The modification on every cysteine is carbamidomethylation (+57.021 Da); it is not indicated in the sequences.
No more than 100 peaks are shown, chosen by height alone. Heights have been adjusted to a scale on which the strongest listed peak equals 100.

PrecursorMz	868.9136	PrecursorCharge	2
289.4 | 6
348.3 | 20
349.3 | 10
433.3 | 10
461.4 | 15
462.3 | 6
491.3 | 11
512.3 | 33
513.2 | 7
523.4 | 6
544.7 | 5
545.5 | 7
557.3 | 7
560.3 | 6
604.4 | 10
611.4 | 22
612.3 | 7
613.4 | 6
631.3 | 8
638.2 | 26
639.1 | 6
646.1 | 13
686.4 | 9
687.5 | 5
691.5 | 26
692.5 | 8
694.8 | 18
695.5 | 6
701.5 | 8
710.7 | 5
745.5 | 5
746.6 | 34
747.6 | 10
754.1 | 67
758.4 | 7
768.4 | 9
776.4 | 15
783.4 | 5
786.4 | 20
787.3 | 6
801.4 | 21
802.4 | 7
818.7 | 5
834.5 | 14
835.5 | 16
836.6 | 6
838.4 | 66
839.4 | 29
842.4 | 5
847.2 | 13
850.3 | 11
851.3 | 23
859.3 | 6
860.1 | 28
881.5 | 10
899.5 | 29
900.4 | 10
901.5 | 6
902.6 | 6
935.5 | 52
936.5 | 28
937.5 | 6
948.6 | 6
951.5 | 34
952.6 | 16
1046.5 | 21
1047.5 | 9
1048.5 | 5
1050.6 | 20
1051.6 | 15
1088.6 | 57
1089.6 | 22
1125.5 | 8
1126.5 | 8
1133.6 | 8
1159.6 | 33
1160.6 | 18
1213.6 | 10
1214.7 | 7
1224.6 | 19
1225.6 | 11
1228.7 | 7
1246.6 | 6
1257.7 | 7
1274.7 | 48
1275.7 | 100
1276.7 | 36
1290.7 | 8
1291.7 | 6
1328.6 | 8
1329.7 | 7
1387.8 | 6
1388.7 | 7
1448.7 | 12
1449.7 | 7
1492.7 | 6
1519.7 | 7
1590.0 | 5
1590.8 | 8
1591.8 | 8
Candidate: TESEMAHLFSLSDAAK, 0.99
PTMs: none; Formula: C74H117N19O27S; Calculated monoisotopic mass: 1735.8087 Da; Matched intensity: 42%; Precursor neutral mass: 1735.813 Da
Annotation: y14 2+ at 754.1 | y8 at 838.4 | y10 at 1088.6 | y9 at 951.5 | y11 at 1159.6 | b8 at 899.5 | y8 iso1 at 839.4 | prec-H2O 2+ at 860.1 | y7 at 691.5 | y10 iso1 at 1089.6 | b9 at 1046.5 | b7 at 786.4 | y11 iso1 at 1160.6 | y9 iso1 at 952.6 | y12 2+ at 646.1 | b13 at 1448.7 | y5 at 491.3 | y6 at 604.4 | b8 iso1 at 900.4 | b7-H2O at 768.4 | b9 iso1 at 1047.5 | y12 at 1290.7 | y13-H2O 2+ at 701.5 | b15 at 1590.8 | y7 iso1 at 692.5 | b15 iso1 at 1591.8 | b6-H2O at 631.3 | b10 at 1133.6 | a7 at 758.4 | b13 iso1 at 1449.7 | b11-H2O at 1228.7 | b14 at 1519.7 | b7 iso1 at 787.3 | y12 iso1 at 1291.7 | b11 at 1246.6 | b5-H2O at 560.3

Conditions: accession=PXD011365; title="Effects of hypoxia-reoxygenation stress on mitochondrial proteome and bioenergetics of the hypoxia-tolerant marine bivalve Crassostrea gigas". The sample comes from Magallana gigas. Proteins were digested with trypsin. Fragmentation used: CID. Low-resolution MS/MS; allow 0.5 m/z on fragment masses.